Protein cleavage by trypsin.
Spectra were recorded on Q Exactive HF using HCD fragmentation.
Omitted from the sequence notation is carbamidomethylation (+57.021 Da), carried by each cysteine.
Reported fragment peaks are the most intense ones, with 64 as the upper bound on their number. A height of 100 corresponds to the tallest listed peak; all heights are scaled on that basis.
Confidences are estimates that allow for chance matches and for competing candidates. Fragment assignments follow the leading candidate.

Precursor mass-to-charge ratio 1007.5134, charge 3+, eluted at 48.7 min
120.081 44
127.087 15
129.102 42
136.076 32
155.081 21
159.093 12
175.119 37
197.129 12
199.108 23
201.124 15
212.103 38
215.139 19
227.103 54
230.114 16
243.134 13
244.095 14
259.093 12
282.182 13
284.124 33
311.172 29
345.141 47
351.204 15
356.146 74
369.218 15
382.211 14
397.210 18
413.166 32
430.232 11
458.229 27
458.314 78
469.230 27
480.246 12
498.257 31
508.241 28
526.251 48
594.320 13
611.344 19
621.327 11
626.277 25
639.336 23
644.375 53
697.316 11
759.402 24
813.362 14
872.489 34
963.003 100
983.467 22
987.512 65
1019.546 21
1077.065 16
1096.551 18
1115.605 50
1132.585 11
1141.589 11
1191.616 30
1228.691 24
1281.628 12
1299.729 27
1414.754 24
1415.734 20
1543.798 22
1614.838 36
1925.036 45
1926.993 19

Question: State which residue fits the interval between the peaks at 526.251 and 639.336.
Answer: It works out to 113.085, which fits leucine or isoleucine (L/I) (residue mass 113.084).

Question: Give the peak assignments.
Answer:
- 175.119: y1+
- 458.314: y4+
- 644.375: y6+
- 759.402: y7+
- 872.489: y8+
- 987.512: y9+
- 1115.605: y10+
- 1228.691: y11+
- 1299.729: y12+
- 1414.754: y13+
- 1543.798: y14+
- 1614.838: y15+
- 963.003: y18++
- 1019.546: y19++
- 1077.065: y20++
- 1191.616: y22++
- 397.210: b4+
- 526.251: b5+
- 639.336: b6+
- 983.467: b9+
- 1096.551: b10+
- 1132.585: y21-NH3++
- 508.241: b5-H2O+
- 621.327: b6-H2O+
- 498.257: a5+
- 611.344: a6+
- 127.087: internal GP-CO
- 155.081: internal GP
- 197.129: internal IT-H2O
- 199.108: internal PE-CO
- 212.103: internal PN
- 215.139: internal IT
- 227.103: internal PE
- 230.114: internal TQ
- 243.134: internal EI
- 244.095: internal QD
- 259.093: internal EE
- 284.124: internal GPE
- 311.172: internal PNV
- 345.141: internal TQD
- 356.146: internal PEE
- 382.211: internal PNVA
- 413.166: internal GPEE
- 458.229: internal ITQD
- 469.230: internal PEEI
- 626.277: internal PNVAED

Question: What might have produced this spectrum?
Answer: LGPEEITQDIPNVAEDALKDLDADGIIR (90%)